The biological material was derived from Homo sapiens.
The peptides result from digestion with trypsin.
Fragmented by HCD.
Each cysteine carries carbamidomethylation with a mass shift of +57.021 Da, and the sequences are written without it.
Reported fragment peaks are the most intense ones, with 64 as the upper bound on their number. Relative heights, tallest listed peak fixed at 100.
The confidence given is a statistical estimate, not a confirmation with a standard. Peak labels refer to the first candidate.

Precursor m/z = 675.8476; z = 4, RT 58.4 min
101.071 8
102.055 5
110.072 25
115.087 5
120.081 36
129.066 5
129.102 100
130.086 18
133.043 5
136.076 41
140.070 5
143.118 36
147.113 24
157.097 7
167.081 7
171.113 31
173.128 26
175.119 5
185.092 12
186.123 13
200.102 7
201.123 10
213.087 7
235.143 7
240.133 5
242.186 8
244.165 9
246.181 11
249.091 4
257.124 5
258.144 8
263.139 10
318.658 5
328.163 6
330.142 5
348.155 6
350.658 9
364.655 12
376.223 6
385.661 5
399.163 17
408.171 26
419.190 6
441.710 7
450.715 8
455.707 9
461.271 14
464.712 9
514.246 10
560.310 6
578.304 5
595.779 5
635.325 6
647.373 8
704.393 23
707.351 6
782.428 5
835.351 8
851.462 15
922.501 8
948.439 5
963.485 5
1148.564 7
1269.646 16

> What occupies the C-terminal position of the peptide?
That is lysine (K).

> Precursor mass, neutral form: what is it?
2699.361 Da, obtained as 4 × (m/z − 1.00728).

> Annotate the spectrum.
147.113 = y1, 461.271 = y4, 647.373 = y6, 704.393 = y7, 851.462 = y8, 922.501 = y9, 1269.646 = y12, 635.325 = y12^2, 364.655 = b6^2, 408.171 = b7^2, 464.712 = b8^2, 514.246 = b9^2, 595.779 = b10^2, 129.102 = y1-18, 130.086 = y1-17, 258.144 = y2-18, 213.087 = b2-64, 399.163 = b7-18^2, 455.707 = b8-18^2, 963.485 = b9-64, 249.091 = a2, 157.097 = int VG, 167.081 = int PS-18, 173.128 = int SI-28, 185.092 = int PS, 186.123 = int KG, 201.123 = int SI, 235.143 = int VY-28, 242.186 = int LK, 263.139 = int VY, 330.142 = int PSY-18, 348.155 = int PSY, 376.223 = int IVY, 419.190 = int PSYA, 102.055 = Imm-E, 110.072 = Imm-H, 120.081 = Imm-F, 136.076 = Imm-Y

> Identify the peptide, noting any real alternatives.
M[Oxidation]EKGEHSIVYLKPSYAFGSVGKEK (99%)

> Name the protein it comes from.
Peptidyl-prolyl cis-trans isomerase FKBP4 (FKBP4, Q02790), residues 211 to 234.

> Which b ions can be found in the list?
b6, b7, b8, b9 and b10.